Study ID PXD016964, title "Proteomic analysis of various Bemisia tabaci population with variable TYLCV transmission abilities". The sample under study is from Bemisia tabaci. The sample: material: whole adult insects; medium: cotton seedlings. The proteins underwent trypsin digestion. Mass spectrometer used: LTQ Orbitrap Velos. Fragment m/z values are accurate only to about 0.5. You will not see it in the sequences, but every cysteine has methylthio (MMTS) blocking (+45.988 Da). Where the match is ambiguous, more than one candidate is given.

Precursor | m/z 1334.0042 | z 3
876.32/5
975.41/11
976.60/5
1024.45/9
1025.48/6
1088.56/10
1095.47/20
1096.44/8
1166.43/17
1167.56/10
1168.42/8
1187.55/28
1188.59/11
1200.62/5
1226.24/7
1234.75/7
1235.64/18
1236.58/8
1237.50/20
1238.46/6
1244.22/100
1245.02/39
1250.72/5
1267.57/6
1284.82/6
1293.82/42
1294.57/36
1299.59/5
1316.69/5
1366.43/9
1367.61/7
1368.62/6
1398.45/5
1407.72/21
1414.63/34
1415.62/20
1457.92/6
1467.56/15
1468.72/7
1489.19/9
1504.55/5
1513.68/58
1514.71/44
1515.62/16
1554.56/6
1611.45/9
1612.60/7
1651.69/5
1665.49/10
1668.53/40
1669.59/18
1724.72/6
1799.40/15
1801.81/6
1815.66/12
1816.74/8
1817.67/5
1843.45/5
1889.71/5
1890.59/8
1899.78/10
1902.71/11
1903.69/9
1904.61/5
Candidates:
- TLGKPESYVIVQVVPDQMLSFGGSTEAAANCLLMSIGK (confidence 90%)
Intensity explained: 62%
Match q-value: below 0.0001
Taxon: Bemisia tabaci
Precursor neutral mass: 3998.991 Da
Residues the ladder does not order: T1-Y8, Q12-V13, P15-L19, N30-K38
Marked peaks: b8 (876.32), b9 (975.41), b9 M+1 (976.60), y9 (1024.45), y9 M+1 (1025.48), b10 (1088.56), y10 (1095.47), y10 M+1 (1096.44), y11 (1166.43), y11 M+1 (1167.56), b11 (1187.55), b11 M+1 (1188.59), y12 (1237.50), y12 M+1 (1238.46), y24^2 (1244.22), y25^2 (1293.82), y13 (1366.43), y13 M+1 (1367.61), b13 (1414.63), b13 M+1 (1415.62), y14 (1467.56), y14 M+1 (1468.72), b29^2 (1489.19), b14 or y29^2 (1513.68), y15 (1554.56), y17-NH3 (1651.69), y17 (1668.53), y17 M+1 (1669.59), y18 (1815.66), y18 M+1 (1816.74), y19 (1902.71), y19 M+1 (1903.69)